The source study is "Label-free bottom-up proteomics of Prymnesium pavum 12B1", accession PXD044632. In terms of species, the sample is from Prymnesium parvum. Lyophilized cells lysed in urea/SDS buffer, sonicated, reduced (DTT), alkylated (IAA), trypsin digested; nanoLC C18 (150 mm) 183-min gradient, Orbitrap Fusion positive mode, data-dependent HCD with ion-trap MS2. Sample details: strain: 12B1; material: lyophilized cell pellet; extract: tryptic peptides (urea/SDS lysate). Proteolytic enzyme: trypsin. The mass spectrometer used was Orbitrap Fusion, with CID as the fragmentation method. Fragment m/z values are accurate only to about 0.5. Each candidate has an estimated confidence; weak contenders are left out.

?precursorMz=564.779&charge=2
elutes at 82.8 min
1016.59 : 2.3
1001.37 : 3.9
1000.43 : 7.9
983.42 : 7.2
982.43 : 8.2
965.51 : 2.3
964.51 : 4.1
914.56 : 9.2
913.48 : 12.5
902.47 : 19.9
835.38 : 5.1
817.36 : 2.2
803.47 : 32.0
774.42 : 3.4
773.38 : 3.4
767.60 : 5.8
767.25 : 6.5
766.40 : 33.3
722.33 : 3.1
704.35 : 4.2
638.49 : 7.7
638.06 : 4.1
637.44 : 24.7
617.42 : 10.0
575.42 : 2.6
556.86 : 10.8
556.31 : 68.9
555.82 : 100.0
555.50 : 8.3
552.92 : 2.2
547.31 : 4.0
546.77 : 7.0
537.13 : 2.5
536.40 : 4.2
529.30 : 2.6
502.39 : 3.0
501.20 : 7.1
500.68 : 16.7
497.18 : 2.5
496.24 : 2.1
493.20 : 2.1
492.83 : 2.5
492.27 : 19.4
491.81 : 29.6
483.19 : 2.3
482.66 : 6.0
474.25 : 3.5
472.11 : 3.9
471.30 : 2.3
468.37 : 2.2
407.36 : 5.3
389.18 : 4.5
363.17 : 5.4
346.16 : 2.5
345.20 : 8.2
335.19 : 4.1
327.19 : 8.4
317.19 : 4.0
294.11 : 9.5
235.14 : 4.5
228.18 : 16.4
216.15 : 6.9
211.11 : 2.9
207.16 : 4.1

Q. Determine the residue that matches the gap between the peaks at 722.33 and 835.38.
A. A residue mass of 113.08, that of leucine or isoleucine (L/I), matches the observed gap of 113.05.

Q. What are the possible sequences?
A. AGSFETELFK [near certain, 99%]

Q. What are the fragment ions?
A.
* 216.15 = b3
* 294.11 = y2
* 335.19 = a4
* 345.20 = b4-H2O
* 363.17 = b4
* 389.18 = y3-H2O
* 407.36 = y3
* 474.25 = b5-H2O
* 492.27 = b5
* 500.68 = y8++
* 536.40 = y4
* 555.82 = prec-H2O++
* 637.44 = y5
* 704.35 = b7-H2O
* 722.33 = b7
* 766.40 = y6
* 767.25 = y6 isotope
* 817.36 = b8-H2O
* 835.38 = b8
* 913.48 = y7
* 914.56 = y7 isotope
* 964.51 = b9-H2O
* 965.51 = b9-H2O isotope
* 982.43 = b9
* 1000.43 = y8
* 1001.37 = y8 isotope